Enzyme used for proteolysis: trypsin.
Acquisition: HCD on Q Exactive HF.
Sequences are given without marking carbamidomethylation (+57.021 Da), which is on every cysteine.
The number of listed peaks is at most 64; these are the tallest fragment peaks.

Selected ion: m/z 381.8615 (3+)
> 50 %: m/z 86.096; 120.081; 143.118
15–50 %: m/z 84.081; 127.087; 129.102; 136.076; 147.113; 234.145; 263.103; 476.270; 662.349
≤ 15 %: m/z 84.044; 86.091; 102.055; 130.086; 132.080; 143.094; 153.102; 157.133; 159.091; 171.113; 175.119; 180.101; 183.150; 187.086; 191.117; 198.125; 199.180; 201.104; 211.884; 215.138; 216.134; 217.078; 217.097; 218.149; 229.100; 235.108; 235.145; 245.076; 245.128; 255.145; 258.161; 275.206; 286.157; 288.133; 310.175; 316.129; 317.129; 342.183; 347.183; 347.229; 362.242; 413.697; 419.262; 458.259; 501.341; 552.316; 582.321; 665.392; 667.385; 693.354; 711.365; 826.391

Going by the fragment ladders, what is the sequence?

The precursor ion (m/z 381.8615, charge 3+) has a neutral mass of 1142.563 Da.

y-ion ladder, read starting at the C-terminus, from H2O plus a proton (19.018):
y1 147.113: +128.095 = K
y2 275.206: +128.093 = K
y3 362.242: +87.036 = S
y4 419.262: +57.020 = G
y5 582.321: +163.059 = Y
y6 711.365: +129.044 = E
y7 826.391: +115.026 = D
MH+ - last y ion: 317.18 = a gap, not read here

Putting the steps together: [317.18]DEYGSKK. This is not a full sequence.

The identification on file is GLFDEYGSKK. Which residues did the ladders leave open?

Gap 317.18 -> GLF (317.174)
Peptide mass: 1142.561 Da (calculated).

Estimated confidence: 0.99
Ion assignments: imm. E-H2O = 84.04, imm. K-NH3 = 84.08, imm. L/I = 86.10, imm. E = 102.06, imm. F = 120.08, y1-H2O = 129.10, y1-NH3 = 130.09, imm. Y = 136.08, a2 = 143.12, y1 = 147.11, b2-H2O = 153.10, b2 = 171.11, internal-SK-H2O = 198.13, internal-SK = 216.13, internal-FD-CO = 235.11, internal-DE = 245.08, internal-FD = 263.10, y2 = 275.21, y6-H2O++ = 347.18, y3 = 362.24, y7++ = 413.70, y4 = 419.26, y5 = 582.32, y6-H2O = 693.35, y6 = 711.37, y7 = 826.39